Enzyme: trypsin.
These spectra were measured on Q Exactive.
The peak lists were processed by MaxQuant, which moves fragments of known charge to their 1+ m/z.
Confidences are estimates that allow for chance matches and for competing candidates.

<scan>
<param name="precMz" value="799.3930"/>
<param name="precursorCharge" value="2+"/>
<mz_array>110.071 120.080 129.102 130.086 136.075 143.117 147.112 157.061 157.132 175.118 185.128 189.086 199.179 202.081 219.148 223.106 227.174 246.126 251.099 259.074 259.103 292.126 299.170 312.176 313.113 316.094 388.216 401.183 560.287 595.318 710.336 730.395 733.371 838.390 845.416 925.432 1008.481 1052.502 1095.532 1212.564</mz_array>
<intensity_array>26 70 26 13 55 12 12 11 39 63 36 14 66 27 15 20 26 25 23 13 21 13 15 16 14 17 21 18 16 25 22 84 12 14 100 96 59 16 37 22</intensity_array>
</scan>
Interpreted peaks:
ion	m/z
imm(H)	110.07
imm(F)	120.08
imm(Y)	136.08
a2	157.13
y1	175.12
b2	185.13
internal NS	202.08
internal NSG	259.10
internal SGF	292.13
b3	299.17
y2	312.18
y4	560.29
y6	730.40
y7	845.42
y8	1008.48
y10	1212.56
Putative peptide: LANSGFYN(+0.98)GLTFHR
Certainty: firm, 99%
Mods: deamidation on N8; Formula: C73H104N20O21; Theoretical neutral mass: 1596.7685 Da; Mass error: +1.8 ppm; Bonds covered: 9 of 13; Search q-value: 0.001; Residues the ladder does not order: L1-A2, G5-F6, G9-L10, T11-F12